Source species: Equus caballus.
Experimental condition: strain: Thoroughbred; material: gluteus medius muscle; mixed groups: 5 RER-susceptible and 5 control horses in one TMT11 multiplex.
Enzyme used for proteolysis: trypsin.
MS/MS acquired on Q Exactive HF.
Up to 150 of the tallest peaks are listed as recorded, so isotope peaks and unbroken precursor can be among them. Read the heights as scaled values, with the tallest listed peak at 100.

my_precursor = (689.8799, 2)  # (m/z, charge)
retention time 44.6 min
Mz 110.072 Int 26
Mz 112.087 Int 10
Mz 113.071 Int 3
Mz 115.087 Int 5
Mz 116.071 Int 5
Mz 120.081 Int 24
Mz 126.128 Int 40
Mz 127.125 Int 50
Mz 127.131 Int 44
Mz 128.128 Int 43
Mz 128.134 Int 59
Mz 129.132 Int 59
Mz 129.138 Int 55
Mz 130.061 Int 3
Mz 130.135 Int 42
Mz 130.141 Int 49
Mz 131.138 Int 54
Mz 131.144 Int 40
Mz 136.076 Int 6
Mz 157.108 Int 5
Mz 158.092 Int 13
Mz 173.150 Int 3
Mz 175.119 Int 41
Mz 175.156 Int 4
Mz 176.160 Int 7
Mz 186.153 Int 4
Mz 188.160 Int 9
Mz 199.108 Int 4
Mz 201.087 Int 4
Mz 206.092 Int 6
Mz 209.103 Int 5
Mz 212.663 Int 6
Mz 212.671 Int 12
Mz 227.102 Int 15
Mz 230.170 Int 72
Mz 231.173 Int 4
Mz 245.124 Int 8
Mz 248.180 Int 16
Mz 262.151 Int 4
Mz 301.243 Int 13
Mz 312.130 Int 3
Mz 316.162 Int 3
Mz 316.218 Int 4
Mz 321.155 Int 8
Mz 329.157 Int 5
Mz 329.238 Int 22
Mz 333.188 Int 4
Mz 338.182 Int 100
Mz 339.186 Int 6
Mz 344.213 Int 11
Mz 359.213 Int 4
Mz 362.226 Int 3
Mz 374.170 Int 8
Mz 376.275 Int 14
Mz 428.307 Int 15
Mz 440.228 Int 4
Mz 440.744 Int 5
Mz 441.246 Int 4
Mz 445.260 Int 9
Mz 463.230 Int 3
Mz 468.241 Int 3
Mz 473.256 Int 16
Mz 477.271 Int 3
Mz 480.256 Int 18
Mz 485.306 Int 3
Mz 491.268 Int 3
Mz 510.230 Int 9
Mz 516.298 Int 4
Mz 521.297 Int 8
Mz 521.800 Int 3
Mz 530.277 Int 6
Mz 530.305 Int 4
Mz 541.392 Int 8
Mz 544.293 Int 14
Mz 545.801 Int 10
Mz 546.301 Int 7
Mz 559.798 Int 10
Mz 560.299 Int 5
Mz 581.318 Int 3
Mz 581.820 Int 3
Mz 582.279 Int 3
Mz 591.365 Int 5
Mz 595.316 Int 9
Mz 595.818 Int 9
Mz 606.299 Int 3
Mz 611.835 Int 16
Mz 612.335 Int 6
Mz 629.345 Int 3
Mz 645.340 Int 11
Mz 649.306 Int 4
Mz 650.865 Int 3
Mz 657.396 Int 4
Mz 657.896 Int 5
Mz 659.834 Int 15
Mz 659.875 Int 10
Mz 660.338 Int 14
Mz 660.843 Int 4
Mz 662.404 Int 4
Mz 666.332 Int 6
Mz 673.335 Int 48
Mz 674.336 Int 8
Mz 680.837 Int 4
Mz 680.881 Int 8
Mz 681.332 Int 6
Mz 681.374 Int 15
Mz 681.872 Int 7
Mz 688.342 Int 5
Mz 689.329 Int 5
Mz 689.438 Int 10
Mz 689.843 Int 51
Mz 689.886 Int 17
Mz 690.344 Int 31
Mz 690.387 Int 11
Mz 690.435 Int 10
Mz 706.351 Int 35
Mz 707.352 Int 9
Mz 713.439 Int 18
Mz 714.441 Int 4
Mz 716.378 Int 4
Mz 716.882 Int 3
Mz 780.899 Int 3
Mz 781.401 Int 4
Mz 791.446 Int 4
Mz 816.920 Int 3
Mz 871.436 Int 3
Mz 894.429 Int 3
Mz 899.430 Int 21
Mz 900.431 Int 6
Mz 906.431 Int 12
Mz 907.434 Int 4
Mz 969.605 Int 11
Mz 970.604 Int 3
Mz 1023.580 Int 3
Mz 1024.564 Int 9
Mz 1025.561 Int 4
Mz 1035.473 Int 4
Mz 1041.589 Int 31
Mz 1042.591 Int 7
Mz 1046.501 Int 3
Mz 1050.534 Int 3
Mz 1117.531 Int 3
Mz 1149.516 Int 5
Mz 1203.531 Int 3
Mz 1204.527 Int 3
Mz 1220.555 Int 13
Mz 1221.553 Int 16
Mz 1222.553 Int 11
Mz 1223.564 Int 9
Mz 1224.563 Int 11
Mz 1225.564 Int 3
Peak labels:
112.09	imm. R-NH3
126.13	reporter ion
127.13	reporter ion
127.13	reporter ion
128.13	reporter ion
128.13	reporter ion
129.13	reporter ion
129.14	reporter ion
130.14	reporter ion
130.14	reporter ion
131.14	reporter ion
131.14	reporter ion
136.08	imm. Y
157.11	y1-H2O
158.09	y1-NH3
175.12	y1
230.17	cleaved tag
231.17	cleaved tag iso1
301.24	a1
321.16	y2-NH3
329.16	internal-GDR
329.24	b1
338.18	y2
339.19	y2 iso1
428.31	b2
510.23	y4
521.30	b8++
521.80	b8++ iso1
541.39	b3
649.31	y5-NH3
666.33	y5
680.88	precursor-H2O++
681.37	precursor-NH3++
681.87	precursor-NH3++ iso1
689.89	precursor++
690.39	precursor++ iso1
713.44	b5
714.44	b5 iso1
1023.58	b8-H2O
1024.56	b8-NH3
1025.56	b8-NH3 iso1
1041.59	b8
1042.59	b8 iso1
1050.53	y9
What it could be: {"[+229.1629]-VVLGDRGDYR": 0.99}
Modified residues: a TMT 6/10/11-plex tag on the N-terminus | Molecular formula: C57[13C]4H100N17[15N]O18 | Calculated monoisotopic mass: 1377.7568 Da | Matched intensity: 54% | Bonds covered: 7 of 9 | Organism: Equus caballus | Measured neutral mass: 1377.745 Da | Residues whose order the peaks leave open: G4-D5, G7-D8
Another precursor seems to contribute: [+229.1629]-NEAEPEFASR, 2+, precursor 689.84. Ions: y2 262.15, y3 333.19, b2 473.26, y4 480.26, b3 544.29, b4 673.34, y6 706.35, b6 899.43, y8 906.43, y9 1035.47, b7 1046.50, b8 1117.53